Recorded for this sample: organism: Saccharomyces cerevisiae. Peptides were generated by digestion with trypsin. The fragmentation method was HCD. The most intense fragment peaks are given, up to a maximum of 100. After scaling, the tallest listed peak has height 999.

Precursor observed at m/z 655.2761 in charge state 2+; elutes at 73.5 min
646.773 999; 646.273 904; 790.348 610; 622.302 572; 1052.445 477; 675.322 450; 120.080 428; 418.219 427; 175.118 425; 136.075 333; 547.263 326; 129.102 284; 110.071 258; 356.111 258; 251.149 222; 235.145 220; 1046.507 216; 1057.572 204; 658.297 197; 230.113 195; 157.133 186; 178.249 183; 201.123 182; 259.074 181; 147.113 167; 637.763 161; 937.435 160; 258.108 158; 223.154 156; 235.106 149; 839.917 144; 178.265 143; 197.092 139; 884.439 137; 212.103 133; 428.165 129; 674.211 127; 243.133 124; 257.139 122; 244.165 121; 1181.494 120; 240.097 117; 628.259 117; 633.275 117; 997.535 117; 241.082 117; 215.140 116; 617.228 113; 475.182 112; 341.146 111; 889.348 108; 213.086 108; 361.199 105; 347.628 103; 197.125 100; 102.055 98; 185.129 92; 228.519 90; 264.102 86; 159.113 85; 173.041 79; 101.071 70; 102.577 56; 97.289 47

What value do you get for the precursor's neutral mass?
The neutral mass is 1308.538 Da, from (m/z − 1.00728) × 2.

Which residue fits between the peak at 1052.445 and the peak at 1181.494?
gap=129.049; residue=glutamate (E); residue mass=129.043

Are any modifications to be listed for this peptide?
Modifications to report: none.

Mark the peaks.
mz,ion
101.07,a(1)
102.06,imm. E
120.08,imm. F
175.12,y(1)
230.11,a(2)
240.10,b(2)-H2O
241.08,b(2)-NH3
258.11,b(2)
356.11,b(3)-NH3
361.20,y(2)
418.22,y(3)
547.26,y(4)
646.27,precursor-H2O 2+
646.77,precursor-H2O 2+ isotope
658.30,y(5)-NH3
675.32,y(5)
790.35,y(6)
1052.45,y(8)
1181.49,y(9)

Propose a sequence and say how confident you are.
{"QEDFDQEGWR": "99%"}

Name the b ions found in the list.
b2.

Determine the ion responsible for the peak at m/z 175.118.
It is y(1) at m/z 175.118: the last residue (R), charge 1+.

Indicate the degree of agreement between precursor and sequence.
m/z calculated: 655.2758. Resulting error: +0.4 ppm.

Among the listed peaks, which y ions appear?
y1, y2, y3, y4, y5, y6, y8 and y9.